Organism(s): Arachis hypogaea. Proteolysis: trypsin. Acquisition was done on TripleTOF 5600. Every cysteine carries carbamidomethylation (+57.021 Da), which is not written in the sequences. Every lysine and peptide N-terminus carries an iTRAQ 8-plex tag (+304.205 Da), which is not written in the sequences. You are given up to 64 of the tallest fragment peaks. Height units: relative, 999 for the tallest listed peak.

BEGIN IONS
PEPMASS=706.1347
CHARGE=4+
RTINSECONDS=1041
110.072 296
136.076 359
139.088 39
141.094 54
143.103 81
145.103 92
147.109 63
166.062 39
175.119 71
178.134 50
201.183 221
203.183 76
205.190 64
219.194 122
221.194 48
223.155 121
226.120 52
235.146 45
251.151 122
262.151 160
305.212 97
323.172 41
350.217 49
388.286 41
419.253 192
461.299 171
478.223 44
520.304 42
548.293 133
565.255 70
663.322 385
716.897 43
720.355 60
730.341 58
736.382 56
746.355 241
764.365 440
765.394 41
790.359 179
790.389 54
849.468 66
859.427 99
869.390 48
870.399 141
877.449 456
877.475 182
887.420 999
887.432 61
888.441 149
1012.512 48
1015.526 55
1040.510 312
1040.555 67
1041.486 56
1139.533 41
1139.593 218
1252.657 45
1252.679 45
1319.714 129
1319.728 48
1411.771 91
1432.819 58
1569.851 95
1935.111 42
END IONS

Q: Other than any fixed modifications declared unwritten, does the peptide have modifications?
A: Negative.

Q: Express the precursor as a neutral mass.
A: The calculation (m/z − 1.00728) × 4 returns 2820.510 Da.

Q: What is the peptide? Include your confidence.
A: NEDTLYVIHIKPPQSSESR
Certainty: 99%
Alternatives: none

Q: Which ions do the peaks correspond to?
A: 110.072 imm(H) | 136.076 imm(Y) | 175.119 y1 | 223.155 internal IH-CO | 226.120 internal PQ | 251.151 internal IH | 262.151 y2 | 305.212 cleaved tag | 323.172 internal PPQ | 350.217 internal VIH | 419.253 b1 | 478.223 y4 | 520.304 a2 | 548.293 b2 | 565.255 y5 | 663.322 b3 | 716.897 y10++ | 746.355 b4-H2O | 764.365 b4 | 790.359 y7 | 870.399 y8-NH3 | 877.449 b5 | 887.420 y8 | 1040.510 b6 | 1139.593 b7 | 1252.679 b8 | 1319.728 y9 | 1432.819 y10 | 1569.851 y11 | 1935.111 b11

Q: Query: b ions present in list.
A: b1, b2, b3, b4, b5, b6, b7, b8 and b11.

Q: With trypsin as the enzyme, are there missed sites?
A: The peptide contains none.

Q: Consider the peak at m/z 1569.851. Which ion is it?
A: The peak at m/z 1569.851 is assigned to y11, which represents the last 11 residues (HIKPPQSSESR), charge 1+.

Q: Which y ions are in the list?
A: y1, y2, y4, y5, y7, y8, y9, y10 and y11.